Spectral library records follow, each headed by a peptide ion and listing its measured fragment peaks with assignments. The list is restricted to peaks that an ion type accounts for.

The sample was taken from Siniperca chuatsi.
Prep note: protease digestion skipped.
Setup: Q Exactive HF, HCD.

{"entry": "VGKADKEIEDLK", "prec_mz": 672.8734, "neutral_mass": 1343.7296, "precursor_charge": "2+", "mz_array": [102.055, 129.102, 130.087, 147.113, 157.097, 186.124, 242.186, 260.197, 285.193, 356.226, 375.225, 471.258, 543.273, 594.827, 623.339, 663.867, 664.357, 728.390, 746.395, 874.494, 989.511, 1060.553, 1085.548], "intensity_array": [125, 999, 101, 262, 103, 182, 51, 362, 54, 61, 63, 61, 59, 82, 169, 58, 86, 48, 47, 69, 92, 149, 168], "ion": ["E immonium", "a2", "y1-NH3", "y1", "b2", "int GK", "y2-H2O", "y2", "b3", "b4", "y3", "b5", "b10²⁺", "y10²⁺", "y11²⁺", "precursor-H2O²⁺", "precursor-NH3²⁺", "b7", "y6", "y7", "y8", "y9", "b10"]}
Reliability: 99%